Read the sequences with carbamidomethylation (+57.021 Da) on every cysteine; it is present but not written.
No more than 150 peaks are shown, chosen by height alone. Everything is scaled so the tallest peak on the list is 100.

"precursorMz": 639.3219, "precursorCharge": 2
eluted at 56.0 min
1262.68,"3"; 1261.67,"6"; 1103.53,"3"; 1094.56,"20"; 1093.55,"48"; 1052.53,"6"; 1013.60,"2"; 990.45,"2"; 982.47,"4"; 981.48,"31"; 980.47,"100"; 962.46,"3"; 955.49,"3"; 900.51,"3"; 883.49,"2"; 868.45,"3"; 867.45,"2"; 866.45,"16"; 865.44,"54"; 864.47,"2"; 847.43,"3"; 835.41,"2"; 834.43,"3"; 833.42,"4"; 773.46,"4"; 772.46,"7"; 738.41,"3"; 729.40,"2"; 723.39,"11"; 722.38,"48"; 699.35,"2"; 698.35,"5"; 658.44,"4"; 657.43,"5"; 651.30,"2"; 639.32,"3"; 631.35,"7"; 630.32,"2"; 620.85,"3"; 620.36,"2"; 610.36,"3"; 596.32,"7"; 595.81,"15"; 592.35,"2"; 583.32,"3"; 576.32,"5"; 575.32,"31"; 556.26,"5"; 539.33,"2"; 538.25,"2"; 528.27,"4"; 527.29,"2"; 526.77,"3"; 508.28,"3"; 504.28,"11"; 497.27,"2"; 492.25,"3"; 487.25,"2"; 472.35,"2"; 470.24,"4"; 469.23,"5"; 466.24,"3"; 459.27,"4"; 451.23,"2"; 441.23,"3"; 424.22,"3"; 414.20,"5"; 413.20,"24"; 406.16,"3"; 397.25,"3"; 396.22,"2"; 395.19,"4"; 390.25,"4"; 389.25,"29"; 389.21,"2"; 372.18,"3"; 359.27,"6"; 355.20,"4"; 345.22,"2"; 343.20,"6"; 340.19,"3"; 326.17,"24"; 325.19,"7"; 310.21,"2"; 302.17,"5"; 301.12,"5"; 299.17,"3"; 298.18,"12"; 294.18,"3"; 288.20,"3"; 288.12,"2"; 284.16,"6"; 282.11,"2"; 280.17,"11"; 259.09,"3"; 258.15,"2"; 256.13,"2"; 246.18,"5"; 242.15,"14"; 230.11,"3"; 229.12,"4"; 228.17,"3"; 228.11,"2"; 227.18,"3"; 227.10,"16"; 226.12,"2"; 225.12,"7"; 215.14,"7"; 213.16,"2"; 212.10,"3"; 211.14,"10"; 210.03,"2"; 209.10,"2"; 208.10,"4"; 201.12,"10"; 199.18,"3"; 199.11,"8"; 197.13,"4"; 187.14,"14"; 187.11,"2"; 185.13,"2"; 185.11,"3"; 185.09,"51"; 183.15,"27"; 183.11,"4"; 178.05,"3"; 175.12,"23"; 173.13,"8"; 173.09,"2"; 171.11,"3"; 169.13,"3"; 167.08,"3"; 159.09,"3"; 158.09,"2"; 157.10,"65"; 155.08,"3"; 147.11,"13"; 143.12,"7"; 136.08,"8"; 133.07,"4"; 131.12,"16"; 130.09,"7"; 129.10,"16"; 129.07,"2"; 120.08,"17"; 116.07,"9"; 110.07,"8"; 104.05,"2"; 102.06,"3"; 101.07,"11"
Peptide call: SPLDE(+14.02)FADTLR 0.90
Molecular formula: C56H88N14O20
Explained intensity: 65%
Cleavages seen: 10 of 10
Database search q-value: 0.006
Taxon: Gibberella zeae
Precursor neutral mass: 1276.629 Da
Order not shown by the fragments: none
Ions assigned: 980.47 y8; 157.10 a2; 865.44 y7; 185.09 b2; 722.38 y6; 1093.55 y9; 575.32 y5; 981.48 y8 isotope; 389.25 y3; 183.15 int PL-CO; 413.20 b4; 326.17 int PLD; 175.12 y1; 1094.56 y9 isotope; 120.08 imm. F; 866.45 y7 isotope; 595.81 y10++; 187.14 int TL-CO; 298.18 b3; 504.28 y4; 723.39 y6 isotope; 280.17 b3-H2O; 201.12 int LD-CO; 211.14 int PL; 215.14 int TL; 469.23 int PLDE(+14.02); 556.26 b5; 576.32 y5 isotope; 197.13 int TL-H2O; 390.25 y3 isotope; 982.47 y8 2nd isotope; 395.19 b4-H2O; 528.27 a5; 229.12 int LD; 372.18 int LDE(+14.02); 847.43 y7-H2O; 406.16 int DE(+14.02)F; 259.09 int DE(+14.02); 424.22 y7-H2O++; 1103.53 b10; 962.46 y8-H2O; 288.20 y2; 167.08 b2-H2O; 868.45 y7 3rd isotope; 867.45 y7 2nd isotope; 487.25 y4-NH3; 288.12 int ADT; 990.45 b9; 158.09 y1-NH3; 538.25 b5-H2O; 630.32 parent-H2O++

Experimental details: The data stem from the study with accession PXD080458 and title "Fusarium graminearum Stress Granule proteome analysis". The origin of the sample is Fusarium graminearum. Protein digestion was performed with trypsin. The peptides were measured on Q Exactive.